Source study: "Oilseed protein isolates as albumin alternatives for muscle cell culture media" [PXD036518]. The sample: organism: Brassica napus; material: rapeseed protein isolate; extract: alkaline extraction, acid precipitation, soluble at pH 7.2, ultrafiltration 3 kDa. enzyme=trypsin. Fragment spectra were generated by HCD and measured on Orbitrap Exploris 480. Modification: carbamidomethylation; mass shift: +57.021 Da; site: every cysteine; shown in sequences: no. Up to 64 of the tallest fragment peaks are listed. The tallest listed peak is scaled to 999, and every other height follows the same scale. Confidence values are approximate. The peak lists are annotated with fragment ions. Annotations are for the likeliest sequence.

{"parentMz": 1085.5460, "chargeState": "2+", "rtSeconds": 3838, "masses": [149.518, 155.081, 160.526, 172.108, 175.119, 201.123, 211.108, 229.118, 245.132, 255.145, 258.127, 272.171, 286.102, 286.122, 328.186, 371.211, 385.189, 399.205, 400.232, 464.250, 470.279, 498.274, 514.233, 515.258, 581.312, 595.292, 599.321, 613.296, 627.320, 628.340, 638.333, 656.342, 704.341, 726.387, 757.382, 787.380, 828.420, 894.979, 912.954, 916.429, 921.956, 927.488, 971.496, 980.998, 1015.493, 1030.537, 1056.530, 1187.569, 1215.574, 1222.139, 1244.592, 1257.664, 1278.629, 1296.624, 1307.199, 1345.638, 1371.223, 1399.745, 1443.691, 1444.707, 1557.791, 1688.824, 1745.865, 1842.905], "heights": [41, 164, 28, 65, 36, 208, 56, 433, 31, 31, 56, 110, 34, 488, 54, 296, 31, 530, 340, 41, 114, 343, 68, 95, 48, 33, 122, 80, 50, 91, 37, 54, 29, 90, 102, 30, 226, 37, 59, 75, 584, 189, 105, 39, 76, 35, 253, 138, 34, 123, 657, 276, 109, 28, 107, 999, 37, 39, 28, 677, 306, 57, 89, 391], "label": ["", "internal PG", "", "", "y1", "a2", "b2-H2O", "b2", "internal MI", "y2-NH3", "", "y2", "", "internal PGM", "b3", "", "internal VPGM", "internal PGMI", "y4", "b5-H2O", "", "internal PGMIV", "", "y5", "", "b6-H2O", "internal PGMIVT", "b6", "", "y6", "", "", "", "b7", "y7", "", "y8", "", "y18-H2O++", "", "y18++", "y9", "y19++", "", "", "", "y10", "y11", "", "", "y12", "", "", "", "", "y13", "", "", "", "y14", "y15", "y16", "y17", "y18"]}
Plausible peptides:
  EVVPGMIVTGMEVAEIDGAPR - very high
Formula: C93H156N24O31S2
Calculated monoisotopic mass: 2169.0810 Da
Explained intensity: 81%
Bond coverage: 18 of 20
Neutral mass: 2169.077 Da